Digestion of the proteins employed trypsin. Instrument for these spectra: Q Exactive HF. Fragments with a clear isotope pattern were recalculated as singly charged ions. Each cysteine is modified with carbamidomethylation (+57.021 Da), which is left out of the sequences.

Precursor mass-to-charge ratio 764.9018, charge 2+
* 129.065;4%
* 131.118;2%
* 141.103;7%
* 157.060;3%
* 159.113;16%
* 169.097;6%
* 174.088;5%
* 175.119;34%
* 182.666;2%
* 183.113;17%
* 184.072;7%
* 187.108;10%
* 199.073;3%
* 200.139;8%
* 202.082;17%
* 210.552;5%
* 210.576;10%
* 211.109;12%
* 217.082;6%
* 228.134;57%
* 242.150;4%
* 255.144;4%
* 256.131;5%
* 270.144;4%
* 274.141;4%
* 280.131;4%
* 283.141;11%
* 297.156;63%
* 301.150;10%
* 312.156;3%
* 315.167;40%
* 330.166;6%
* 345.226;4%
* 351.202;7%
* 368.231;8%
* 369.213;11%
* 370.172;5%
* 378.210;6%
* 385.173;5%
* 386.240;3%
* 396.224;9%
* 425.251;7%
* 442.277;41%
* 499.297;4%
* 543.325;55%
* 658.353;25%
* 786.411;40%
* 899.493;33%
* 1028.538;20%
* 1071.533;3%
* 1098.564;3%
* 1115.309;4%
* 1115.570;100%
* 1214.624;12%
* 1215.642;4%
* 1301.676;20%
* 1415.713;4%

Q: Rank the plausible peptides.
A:
- INSVSELQDTPAVR [99%]

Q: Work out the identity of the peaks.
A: 141.103 internal PA-CO; 159.113 internal SV-CO; 169.097 internal PA; 174.088 internal NS-CO; 175.119 y1+; 184.072 internal NS-H2O; 187.108 internal SV; 199.073 internal SE-H2O; 200.139 a2+; 202.082 internal NS; 211.109 b2-NH3+; 217.082 internal SE; 228.134 b2+; 242.150 internal LQ; 256.131 internal SVS-H2O; 270.144 internal TPA; 274.141 internal SVS; 283.141 internal NSV-H2O; 297.156 b3-H2O+; 301.150 internal NSV; 312.156 internal SEL-H2O; 315.167 b3+; 330.166 internal SEL; 345.226 y3+; 369.213 internal TPAV; 385.173 internal DTPA; 396.224 b4-H2O+; 425.251 y4-NH3+; 442.277 y4+; 543.325 y5+; 658.353 y6+; 786.411 y7+; 899.493 y8+; 1028.538 y9+; 1115.570 y10+; 1301.676 y12+; 1415.713 y13+

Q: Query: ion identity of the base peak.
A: m/z 1115.570 = y10+; the last 10 residues (SELQDTPAVR), charge 1+.

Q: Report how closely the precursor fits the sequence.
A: m/z (calc) = 764.9019; error = -0.2 ppm.

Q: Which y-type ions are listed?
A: y1, y3, y4, y5, y6, y7, y8, y9, y10, y12 and y13.